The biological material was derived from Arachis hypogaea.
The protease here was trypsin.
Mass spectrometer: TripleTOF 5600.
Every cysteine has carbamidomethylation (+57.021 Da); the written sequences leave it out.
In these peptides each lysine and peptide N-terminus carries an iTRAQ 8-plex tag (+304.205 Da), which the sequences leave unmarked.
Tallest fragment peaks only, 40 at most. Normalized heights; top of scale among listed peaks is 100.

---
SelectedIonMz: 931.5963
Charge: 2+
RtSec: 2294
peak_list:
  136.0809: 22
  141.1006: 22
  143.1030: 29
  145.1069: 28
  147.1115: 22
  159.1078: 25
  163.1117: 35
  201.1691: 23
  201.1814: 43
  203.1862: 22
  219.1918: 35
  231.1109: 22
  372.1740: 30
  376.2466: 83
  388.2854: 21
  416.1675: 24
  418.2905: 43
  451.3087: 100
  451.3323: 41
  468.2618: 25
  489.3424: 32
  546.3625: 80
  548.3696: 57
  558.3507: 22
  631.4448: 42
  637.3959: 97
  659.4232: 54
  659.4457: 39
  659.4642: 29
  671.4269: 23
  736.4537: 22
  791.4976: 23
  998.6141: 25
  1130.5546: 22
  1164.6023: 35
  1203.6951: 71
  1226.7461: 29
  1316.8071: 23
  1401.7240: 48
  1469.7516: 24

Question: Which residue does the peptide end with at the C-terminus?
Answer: Lysine, written K.

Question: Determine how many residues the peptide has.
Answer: The peptide is 11 residues long.

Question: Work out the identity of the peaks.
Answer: 637.3959: y_2 +WK | 736.4537: y_3 +V | 1203.6951: y_7 | 1316.8071: y_8 +L | 376.2466: b_1 +A | 489.3424: b_2 +L | 546.3625: b_3 +G | 659.4457: b_4 +L | 998.6141: b_7 +PEI | 631.4448: a_4

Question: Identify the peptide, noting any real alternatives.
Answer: ALGLPEIQVWK
Estimated probability: 99%

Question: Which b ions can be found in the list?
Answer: b1, b2, b3, b4 and b7.

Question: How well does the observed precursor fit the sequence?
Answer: Calc. m/z 931.5716, error +26.5 ppm.

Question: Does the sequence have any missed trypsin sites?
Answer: No.